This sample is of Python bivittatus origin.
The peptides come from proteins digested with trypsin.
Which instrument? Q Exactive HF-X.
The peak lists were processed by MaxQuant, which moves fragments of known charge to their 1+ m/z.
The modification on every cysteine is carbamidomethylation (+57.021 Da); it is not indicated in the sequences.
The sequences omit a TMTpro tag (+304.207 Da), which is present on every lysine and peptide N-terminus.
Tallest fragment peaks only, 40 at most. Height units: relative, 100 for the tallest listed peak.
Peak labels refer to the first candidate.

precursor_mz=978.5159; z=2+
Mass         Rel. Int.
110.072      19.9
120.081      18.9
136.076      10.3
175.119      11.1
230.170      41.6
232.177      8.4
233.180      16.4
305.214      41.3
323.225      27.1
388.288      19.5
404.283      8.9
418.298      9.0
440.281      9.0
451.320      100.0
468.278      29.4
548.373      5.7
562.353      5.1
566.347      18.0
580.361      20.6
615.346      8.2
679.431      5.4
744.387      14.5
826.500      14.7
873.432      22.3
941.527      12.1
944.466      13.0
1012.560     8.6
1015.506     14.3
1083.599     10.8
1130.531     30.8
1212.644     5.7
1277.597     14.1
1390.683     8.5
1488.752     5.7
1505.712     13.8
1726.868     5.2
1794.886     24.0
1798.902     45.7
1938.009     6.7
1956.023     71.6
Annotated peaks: y_1 +K (451.32); y_2 +D (566.35); y_3 +I (679.43); y_4 +F (826.50); y_5 +D (941.53); y_6 +A (1012.56); y_7 +A (1083.60); y_8 +E (1212.64); y_10 +FE (1488.75); b_1 +Y (468.28); b_2 +F (615.35); b_3 +E (744.39); b_4 +E (873.43); b_5 +A (944.47); b_6 +A (1015.51); b_7 +D (1130.53); b_8 +F (1277.60); b_9 +I (1390.68); b_10 +D (1505.71); a_1 (440.28); precursor (1956.02); imm F (120.08); imm Y (136.08); cleaved tag (305.21)
Top hit: YFEEAADFIDK (99%)
Mods: only the fixed ones
Calculated monoisotopic mass: 1955.0173 Da
Precursor mass error: -0.0 ppm
Share of listed intensity explained: 65%
Cleavages seen: 10 of 10
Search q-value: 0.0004
Taxon: Python bivittatus
Order not fixed by the main ion series: none